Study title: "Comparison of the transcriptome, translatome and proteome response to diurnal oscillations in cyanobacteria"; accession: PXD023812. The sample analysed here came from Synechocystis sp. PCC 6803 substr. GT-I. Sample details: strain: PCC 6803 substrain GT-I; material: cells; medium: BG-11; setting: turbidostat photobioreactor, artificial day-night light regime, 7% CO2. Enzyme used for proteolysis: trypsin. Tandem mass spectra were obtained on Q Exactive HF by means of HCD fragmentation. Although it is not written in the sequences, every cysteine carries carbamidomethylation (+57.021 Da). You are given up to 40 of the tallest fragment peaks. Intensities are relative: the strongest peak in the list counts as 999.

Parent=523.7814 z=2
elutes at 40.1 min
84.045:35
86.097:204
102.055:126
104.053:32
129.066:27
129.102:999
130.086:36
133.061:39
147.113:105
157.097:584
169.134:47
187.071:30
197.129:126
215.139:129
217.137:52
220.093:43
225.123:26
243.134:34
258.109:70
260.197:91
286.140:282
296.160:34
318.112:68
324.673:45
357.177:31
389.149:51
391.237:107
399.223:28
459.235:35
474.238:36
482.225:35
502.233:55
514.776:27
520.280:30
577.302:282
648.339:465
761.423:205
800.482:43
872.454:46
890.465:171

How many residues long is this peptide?
It contains 10 residues.

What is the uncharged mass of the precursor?
That works out to 1045.548 Da: (m/z − 1.00728) × 2.

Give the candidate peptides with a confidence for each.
{"GVEIAGEMLK": "very strong, 99%"}

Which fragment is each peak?
y1 147.113
y2 260.197
y3 391.237
y4 520.280
y5 577.302
y6 648.339
y6++ 324.673
y7 761.423
y8 890.465
b2 157.097
b3 286.140
b4 399.223
y1-NH3 130.086
y8-H2O 872.454
a2 129.102
p-H2O++ 514.776
int. AG 129.066
int. GE 187.071
int. EI-CO 215.139
int. EI-H2O 225.123
int. EI 243.134
int. AGE 258.109
int. GEM 318.112
int. AGEM 389.149
imm. E-H2O 84.045
imm. L/I 86.097
imm. E 102.055
imm. M 104.053

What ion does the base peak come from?
The peak at m/z 129.102 comes from a2, that is, the first 2 residues (GV), charge 1+, minus CO.

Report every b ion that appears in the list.
b2, b3 and b4.

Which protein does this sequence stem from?
Long-chain acyl-[acyl-carrier-protein] reductase (sll0209, Q55687), residues 228 to 237.

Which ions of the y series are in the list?
y1, y2, y3, y4, y5, y6, y7 and y8.